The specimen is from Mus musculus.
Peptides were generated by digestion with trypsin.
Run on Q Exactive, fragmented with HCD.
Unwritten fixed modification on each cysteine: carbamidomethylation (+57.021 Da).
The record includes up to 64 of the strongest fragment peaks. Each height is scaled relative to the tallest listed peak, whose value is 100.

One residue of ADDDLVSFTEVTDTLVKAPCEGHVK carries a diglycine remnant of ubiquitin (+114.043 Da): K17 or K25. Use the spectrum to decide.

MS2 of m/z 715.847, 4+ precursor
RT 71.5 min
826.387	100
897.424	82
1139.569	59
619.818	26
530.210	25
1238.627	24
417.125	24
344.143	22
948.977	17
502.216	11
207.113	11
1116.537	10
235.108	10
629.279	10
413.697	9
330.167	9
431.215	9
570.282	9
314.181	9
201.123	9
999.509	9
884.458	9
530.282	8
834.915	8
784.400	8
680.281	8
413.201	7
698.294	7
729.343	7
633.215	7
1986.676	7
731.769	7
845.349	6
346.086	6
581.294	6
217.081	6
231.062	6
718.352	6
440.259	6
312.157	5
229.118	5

A fit to y7++ at 413.697, y7 at 826.387 and y8 at 897.424 is obtained with K17 and not with K25. K17 carries the modification: ADDDLVSFTEVTDTLVK(+114.04)APCEGHVK.

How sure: 99%
Marked peaks: 440.26 y4, 729.34 y6, 826.39 y7, 413.70 y7++, 897.42 y8, 1139.57 y9, 570.28 y9++, 1238.63 y10, 619.82 y10++, 784.40 y13++, 834.92 y14++, 884.46 y15++, 948.98 y16++, 999.51 y17++, 1116.54 y19++, 417.13 b4, 530.21 b5, 629.28 b6, 698.29 b7-H2O, 502.22 a5, 201.12 internal VT, 207.11 internal SF-CO, 217.08 internal TD, 229.12 internal DL, 231.06 internal DD, 235.11 internal SF, 312.16 internal TEV-H2O, 314.18 internal K(+114.04)A, 330.17 internal TEV, 344.14 internal DDL, 346.09 internal DDD, 431.22 internal TEVT, 680.28 internal PCEGHV